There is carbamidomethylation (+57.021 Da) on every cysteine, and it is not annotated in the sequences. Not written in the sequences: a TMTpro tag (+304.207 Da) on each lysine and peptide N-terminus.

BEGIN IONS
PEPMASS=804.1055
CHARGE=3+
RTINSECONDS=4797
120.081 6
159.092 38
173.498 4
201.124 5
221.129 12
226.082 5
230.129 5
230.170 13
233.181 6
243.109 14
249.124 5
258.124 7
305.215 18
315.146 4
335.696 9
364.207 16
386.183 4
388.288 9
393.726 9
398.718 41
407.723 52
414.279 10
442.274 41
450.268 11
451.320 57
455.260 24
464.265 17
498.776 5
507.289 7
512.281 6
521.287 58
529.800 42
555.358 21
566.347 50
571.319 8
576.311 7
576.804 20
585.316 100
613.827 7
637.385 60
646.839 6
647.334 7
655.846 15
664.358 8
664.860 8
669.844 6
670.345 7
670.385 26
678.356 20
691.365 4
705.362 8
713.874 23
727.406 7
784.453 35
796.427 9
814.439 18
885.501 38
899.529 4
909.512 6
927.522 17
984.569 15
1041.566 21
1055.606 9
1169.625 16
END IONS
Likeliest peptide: HIDGSLNQWAVTFADK
Certainty: 0.99
Close rivals: none close
Modifications: only the fixed ones
Molecular formula: C97[13C]14H170N24[15N]4O31
Theoretical neutral mass: 2409.2938 Da
Mass error: +0.4 ppm
Matched intensity: 85%
Backbone bonds with an ion: 15 of 15
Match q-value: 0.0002
Measured neutral mass: 2409.295 Da
Residues whose order the peaks leave open: none
Peak labels: b8(2+) (585.316) | y3 (637.385) | b7(2+) (521.287) | y1 (451.320) | b5(2+) (407.723) | y2 (566.347) | b1 (442.274) | b5-H2O(2+) (398.718) | imm. W (159.092) | y5 (885.501) | y4 (784.453) | b3 (670.385) | b6-H2O(2+) (455.260) | b10(2+) (713.874) | b2 (555.358) | b7 (1041.566) | b9(2+) (678.356) | b8-NH3(2+) (576.804) | cleaved tag (305.215) | b5 (814.439) | b6(2+) (464.265) | b6 (927.522) | b8 (1169.625) | b4(2+) (364.207) | y6 (984.569) | int(NQ) (243.109) | int(TF-CO) (221.129) | a1 (414.279) | y7 (1055.606) | b5-H2O (796.427) | b3(2+) (335.696) | b10-NH3(2+) (705.362) | b4 (727.406) | b9-NH3(2+) iso1 (670.345) | int(WA) (258.124) | b8-H2O(2+) (576.311) | imm. F (120.081) | b6-H2O (909.512) | b7-H2O(2+) (512.281) | b9-NH3(2+) (669.844) | int(SL) (201.124) | int(WA-CO) (230.129) | int(TF) (249.124) | int(QWA) (386.183) | a6 (899.529) | int(QW) (315.146)

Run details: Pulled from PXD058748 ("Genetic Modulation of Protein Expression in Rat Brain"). Sample from Rattus norvegicus. Conditions of this sample: material: whole brain. The digest was prepared with trypsin. Note that the data were acquired on Orbitrap Fusion with HCD fragmentation.